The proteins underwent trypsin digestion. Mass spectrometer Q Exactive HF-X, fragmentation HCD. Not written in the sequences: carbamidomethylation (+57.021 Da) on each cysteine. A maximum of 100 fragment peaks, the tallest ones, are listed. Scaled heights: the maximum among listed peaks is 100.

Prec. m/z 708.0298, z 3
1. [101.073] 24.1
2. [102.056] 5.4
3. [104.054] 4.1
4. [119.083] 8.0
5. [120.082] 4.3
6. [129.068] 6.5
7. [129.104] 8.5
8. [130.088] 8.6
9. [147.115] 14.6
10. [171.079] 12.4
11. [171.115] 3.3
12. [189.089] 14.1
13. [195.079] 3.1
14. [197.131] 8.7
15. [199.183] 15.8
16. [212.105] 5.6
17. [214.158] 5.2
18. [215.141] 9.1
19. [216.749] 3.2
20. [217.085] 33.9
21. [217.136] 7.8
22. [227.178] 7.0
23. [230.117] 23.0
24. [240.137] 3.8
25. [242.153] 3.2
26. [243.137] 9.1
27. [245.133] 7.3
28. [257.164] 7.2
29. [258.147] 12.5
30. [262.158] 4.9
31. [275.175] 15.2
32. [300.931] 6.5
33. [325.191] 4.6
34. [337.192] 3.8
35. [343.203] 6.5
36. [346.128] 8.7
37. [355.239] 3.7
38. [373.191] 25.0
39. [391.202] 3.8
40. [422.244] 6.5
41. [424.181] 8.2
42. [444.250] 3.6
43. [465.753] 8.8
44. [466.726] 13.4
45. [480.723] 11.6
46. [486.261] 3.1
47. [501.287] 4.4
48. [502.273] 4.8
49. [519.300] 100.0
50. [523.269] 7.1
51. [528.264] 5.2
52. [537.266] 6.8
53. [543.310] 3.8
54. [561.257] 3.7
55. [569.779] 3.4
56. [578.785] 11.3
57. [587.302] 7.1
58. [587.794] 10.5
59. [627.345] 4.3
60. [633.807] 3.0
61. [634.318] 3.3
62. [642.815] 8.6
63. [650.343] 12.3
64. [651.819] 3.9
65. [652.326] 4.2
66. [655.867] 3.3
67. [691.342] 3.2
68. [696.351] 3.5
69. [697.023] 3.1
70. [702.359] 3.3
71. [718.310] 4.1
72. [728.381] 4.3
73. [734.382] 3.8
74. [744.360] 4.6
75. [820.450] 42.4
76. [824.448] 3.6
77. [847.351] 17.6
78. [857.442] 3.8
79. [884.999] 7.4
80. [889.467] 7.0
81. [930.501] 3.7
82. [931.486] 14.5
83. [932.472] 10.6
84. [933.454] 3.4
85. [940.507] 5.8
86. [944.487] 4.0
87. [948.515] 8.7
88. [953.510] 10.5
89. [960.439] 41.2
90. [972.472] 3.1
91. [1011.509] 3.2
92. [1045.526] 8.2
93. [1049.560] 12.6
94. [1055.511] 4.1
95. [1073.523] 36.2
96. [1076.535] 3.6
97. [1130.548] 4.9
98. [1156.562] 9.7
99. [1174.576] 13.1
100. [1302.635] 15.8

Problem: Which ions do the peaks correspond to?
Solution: 147.115 -> y1 +K | 275.175 -> y2 +Q | 422.244 -> y3 +F | 519.300 -> y4 +P | 650.343 -> y5 +M | 820.450 -> y7 +LG | 948.515 -> y8 +Q | 1049.560 -> y9 +T | 953.510 -> y16++ | 217.085 -> b2 +TD | 346.128 -> b3 +E | 718.310 -> b6 +ESR | 847.351 -> b7 +E | 424.181 -> b7++ | 960.439 -> b8 +L | 480.723 -> b8++ | 1073.523 -> b9 +L | 537.266 -> b9++ | 1174.576 -> b10 +T | 587.794 -> b10++ | 1302.635 -> b11 +Q | 651.819 -> b11++ | 129.104 -> y1-H2O | 130.088 -> y1-NH3 | 257.164 -> y2-H2O | 258.147 -> y2-NH3 | 501.287 -> y4-H2O | 502.273 -> y4-NH3 | 931.486 -> y8-NH3 | 1055.511 -> b9-H2O | 528.264 -> b9-H2O++ | 1156.562 -> b10-H2O | 578.785 -> b10-H2O++ | 642.815 -> b11-H2O++ | 189.089 -> a2 | 1045.526 -> a9 | 702.359 -> precursor-NH3+++ | 171.115 -> internal LG | 197.131 -> internal LT-H2O | 199.183 -> internal LL-CO | 212.105 -> internal TQ-H2O | 214.158 -> internal QL-CO | 215.141 -> internal LT | 217.136 -> internal PF-CO | 227.178 -> internal LL | 230.117 -> internal TQ | 242.153 -> internal QL | 243.137 -> internal EL | 245.133 -> internal PF | 325.191 -> internal LTQ-H2O | 343.203 -> internal LTQ | 373.191 -> internal ESR | 101.073 -> immonium Q | 102.056 -> immonium E | 104.054 -> immonium M | 120.082 -> immonium F | 652.326 -> b11++ 13C

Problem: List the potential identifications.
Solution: TDEESRELLTQLGMPFQK
Reliability: confident

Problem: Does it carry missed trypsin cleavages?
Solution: The number of missed sites is 1: after R6.

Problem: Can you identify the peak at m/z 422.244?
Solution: You are looking at y3 at m/z 422.244, which corresponds to the last 3 residues (FQK), charge 1+.